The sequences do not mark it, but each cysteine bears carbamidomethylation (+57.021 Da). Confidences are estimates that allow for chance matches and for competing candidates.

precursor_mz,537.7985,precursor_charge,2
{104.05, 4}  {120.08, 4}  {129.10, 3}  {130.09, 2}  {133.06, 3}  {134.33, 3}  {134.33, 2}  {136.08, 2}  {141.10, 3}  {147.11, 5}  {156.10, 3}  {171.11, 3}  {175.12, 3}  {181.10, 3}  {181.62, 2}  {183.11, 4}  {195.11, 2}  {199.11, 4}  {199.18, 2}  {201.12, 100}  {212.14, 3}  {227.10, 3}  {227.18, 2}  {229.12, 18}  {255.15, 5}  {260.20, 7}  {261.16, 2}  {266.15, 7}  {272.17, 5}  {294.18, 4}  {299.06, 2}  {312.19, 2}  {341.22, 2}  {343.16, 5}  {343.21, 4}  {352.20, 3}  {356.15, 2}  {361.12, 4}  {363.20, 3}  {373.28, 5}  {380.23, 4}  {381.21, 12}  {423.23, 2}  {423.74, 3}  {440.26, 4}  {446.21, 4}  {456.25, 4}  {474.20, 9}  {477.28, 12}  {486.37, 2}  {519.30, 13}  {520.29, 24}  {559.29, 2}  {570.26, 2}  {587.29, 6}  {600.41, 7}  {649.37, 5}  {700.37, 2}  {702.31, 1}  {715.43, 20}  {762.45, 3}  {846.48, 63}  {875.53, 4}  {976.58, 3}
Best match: DIMDNLILK
Conf.: 0.99
Formula: C47H83N11O15S; Matched intensity: 59%; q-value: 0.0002; Precursor neutral mass: 1073.582 Da; Order not shown by the fragments: D1-I2
Annotation:
104.05 M immonium
129.10 y(1)-H2O
130.09 y(1)-NH3
147.11 y(1)
199.18 int(LI-CO)
201.12 a(2)
227.18 int(LI)
229.12 b(2)
260.20 y(2)
341.22 int(NLI)
343.16 int(DNL)
361.12 int(MDN)
373.28 y(3)
423.74 y(7)^2+
456.25 int(DNLI)
474.20 int(IMDN)
486.37 y(4)
600.41 y(5)
702.31 b(6)
715.43 y(6)
846.48 y(7)

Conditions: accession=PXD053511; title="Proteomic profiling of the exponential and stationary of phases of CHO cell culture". Origin (species): Cricetulus griseus. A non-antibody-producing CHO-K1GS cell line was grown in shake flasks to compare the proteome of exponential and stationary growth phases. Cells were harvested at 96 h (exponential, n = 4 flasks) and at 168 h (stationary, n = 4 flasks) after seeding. Recorded for this sample: strain: CHO-K1GS (non-antibody producing); material: cell pellet; medium: CD FortiCHO with 4 mM L-glutamine; treatment: cycloheximide before harvest; dose: 100 µg/ml for 5 min; time: 96 h (exponential phase). Proteolysis was carried out with trypsin. MS instrument: Orbitrap Eclipse | fragmentation: HCD.